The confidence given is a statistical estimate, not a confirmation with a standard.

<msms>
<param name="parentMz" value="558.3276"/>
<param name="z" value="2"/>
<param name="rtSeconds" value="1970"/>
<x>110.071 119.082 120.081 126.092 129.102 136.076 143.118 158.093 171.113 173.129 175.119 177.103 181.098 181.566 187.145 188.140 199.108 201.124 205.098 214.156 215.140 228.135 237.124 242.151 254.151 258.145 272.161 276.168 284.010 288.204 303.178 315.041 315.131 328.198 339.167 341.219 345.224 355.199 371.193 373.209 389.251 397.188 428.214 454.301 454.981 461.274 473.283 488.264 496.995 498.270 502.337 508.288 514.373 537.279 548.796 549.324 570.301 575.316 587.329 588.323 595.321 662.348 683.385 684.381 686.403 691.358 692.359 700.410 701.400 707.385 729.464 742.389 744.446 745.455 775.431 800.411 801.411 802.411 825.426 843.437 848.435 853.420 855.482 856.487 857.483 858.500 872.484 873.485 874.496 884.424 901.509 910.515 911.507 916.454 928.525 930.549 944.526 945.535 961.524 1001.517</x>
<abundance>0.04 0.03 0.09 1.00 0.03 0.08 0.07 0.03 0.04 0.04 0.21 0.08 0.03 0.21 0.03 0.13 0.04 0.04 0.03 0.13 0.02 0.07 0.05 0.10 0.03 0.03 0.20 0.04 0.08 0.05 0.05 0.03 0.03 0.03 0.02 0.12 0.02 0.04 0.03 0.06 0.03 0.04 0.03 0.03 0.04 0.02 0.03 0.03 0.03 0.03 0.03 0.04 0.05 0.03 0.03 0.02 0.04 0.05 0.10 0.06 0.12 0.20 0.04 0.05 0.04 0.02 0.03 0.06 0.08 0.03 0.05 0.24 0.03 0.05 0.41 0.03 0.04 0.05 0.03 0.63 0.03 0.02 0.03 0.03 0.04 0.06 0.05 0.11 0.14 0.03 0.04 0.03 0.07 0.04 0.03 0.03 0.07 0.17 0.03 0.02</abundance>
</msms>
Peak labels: Imm-K(ac)-NH3 (126.092) | a1 (143.118) | y1-NH3 (158.093) | y1 (175.119) | y2 (288.204) | b2 (341.219) | b3 (454.301) | p-H2O(2+) (549.324) | y5 (575.316) | y6 (662.348) | y7 (775.431) | y8 (945.535)
Suggested sequence: K(+42.01)K(+42.01)LSSAELR
Certainty: fairly high, 90%
Chemical formula: C48H86N14O16 | Theoretical neutral mass: 1114.6346 Da | Explained intensity: 31% | Backbone bonds with an ion: 6 of 8 | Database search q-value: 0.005 | From protein: Elongation factor 3A (YEF3, P16521) | Location: 1012-1020 | Organism: Saccharomyces cerevisiae | Order not shown by the fragments: S5-E7

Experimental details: This one is from Saccharomyces cerevisiae. Recorded for this sample: material: cells; medium: medium lacking leucine and uracil. Digested with trypsin. The measurements used Orbitrap Eclipse as the mass spectrometer and HCD for fragmentation.